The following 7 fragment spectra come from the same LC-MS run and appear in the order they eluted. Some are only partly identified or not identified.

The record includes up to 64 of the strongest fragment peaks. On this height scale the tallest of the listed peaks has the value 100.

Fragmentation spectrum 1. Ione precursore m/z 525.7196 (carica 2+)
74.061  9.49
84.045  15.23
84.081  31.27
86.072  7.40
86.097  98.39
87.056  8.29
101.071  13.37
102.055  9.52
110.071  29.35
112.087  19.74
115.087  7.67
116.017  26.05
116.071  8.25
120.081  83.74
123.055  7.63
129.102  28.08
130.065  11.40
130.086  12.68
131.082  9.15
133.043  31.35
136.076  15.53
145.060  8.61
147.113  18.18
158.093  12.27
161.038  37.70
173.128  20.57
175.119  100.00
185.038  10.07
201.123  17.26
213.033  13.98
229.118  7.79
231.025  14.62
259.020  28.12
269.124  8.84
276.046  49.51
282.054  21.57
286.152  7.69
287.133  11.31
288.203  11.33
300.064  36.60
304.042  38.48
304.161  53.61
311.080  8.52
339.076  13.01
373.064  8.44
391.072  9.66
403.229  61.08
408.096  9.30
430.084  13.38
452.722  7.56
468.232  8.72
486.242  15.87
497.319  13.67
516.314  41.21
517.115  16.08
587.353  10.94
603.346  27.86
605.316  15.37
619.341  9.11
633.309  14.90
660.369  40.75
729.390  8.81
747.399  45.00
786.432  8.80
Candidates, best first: no confident match

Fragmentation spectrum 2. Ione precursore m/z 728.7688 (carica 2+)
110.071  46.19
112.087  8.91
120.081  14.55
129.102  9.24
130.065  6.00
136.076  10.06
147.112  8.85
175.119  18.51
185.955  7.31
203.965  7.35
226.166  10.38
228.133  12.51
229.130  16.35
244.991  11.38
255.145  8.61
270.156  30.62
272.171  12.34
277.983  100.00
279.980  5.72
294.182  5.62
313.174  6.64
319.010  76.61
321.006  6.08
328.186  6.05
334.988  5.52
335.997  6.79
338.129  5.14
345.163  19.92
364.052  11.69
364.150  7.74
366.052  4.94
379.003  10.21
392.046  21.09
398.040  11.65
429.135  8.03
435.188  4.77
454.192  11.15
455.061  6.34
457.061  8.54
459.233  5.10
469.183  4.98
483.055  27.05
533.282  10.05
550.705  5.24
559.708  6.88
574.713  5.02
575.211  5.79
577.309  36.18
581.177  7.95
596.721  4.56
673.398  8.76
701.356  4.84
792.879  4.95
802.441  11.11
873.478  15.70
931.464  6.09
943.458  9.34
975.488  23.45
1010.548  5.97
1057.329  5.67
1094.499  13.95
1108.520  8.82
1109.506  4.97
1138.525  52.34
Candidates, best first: not identified

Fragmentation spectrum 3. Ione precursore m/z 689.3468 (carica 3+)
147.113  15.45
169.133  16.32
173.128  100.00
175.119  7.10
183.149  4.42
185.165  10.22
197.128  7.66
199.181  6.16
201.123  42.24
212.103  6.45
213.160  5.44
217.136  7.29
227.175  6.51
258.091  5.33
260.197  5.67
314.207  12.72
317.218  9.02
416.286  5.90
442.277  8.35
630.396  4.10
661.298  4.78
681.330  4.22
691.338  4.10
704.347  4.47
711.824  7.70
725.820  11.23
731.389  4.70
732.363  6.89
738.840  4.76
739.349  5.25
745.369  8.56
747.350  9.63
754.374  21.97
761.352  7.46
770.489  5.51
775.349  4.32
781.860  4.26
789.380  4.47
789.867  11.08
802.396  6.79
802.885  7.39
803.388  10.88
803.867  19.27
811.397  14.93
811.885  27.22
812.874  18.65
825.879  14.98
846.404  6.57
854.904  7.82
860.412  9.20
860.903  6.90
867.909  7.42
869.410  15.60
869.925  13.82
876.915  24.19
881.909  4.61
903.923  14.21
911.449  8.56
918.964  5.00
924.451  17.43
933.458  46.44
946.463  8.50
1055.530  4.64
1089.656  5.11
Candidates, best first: unassigned

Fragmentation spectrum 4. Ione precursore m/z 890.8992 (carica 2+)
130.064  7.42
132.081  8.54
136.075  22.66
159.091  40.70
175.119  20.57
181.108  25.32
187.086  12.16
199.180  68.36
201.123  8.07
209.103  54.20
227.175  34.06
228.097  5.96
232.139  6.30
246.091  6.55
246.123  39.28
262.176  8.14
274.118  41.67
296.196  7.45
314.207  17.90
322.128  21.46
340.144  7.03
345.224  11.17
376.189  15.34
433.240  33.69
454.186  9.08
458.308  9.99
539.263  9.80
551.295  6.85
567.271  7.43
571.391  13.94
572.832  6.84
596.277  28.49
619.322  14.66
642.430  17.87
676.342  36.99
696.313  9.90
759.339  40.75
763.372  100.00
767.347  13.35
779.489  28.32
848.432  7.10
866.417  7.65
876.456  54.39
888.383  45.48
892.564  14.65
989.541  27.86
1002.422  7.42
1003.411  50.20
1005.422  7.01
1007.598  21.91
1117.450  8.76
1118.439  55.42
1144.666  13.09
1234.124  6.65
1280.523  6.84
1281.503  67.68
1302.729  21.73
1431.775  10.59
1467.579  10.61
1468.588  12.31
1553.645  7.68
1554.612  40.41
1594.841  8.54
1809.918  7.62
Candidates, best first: no reliable match

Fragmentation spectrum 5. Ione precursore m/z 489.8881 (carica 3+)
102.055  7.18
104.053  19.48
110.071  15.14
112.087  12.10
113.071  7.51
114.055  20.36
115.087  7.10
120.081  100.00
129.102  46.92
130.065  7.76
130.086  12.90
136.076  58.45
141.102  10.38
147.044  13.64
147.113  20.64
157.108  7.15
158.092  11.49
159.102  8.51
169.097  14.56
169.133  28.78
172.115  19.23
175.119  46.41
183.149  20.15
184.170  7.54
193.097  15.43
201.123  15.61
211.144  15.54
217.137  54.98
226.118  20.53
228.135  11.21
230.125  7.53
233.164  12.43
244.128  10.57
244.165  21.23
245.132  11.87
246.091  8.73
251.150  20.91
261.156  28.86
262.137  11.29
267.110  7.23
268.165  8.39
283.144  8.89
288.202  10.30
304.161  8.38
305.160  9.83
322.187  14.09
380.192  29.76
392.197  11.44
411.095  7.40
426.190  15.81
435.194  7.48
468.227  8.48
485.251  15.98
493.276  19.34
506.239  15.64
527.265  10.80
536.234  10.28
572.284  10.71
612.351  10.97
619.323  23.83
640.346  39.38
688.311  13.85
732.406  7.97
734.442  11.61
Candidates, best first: no reliable match
Part of the spectrum fits: IHELFPLLNMNK (3+, m/z 490.27): y1 147.113, b2 251.150, y2 261.156, b3 380.192, y3 392.197, b4 493.276, y4 506.239, y5 619.323, b5 640.346, y6 732.406

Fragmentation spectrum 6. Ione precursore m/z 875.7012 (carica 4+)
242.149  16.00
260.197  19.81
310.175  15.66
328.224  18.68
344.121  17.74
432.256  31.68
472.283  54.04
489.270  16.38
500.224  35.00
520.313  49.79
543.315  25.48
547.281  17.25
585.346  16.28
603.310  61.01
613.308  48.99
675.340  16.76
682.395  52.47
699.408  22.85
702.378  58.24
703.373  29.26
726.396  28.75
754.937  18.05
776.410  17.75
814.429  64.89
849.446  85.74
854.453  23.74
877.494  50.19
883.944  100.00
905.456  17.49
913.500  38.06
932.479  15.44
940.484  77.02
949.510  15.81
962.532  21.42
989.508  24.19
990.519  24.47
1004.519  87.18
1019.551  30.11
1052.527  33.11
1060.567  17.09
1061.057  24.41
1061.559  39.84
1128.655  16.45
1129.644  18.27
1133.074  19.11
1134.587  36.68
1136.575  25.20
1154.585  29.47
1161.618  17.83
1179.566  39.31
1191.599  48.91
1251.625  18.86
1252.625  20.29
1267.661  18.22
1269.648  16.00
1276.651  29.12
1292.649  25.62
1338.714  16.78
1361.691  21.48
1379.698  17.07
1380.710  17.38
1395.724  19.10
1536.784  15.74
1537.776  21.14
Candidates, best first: not identified

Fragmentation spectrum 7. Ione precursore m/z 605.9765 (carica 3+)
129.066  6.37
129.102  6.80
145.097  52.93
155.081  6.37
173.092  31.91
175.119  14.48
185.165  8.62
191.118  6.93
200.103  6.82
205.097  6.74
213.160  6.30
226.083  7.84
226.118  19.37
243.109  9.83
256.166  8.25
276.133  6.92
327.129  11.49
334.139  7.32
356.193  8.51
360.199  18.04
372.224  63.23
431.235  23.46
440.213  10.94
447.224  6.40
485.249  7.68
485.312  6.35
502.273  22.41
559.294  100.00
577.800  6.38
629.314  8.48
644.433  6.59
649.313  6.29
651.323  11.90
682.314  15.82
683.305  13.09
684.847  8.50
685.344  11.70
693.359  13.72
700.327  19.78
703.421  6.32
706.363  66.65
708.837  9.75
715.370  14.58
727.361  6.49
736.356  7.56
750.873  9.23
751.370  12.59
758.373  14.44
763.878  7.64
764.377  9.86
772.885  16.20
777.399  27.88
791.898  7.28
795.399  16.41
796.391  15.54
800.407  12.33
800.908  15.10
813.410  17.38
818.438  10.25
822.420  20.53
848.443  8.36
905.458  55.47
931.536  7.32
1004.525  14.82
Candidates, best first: no reliable match

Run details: Source organism: Mus musculus. The sample: strain: C57BL/6; material: liver; health: healthy adult male; extract: tryptic and Lys-C peptides. Proteins were cut into peptides with trypsin. Acquired on Q Exactive.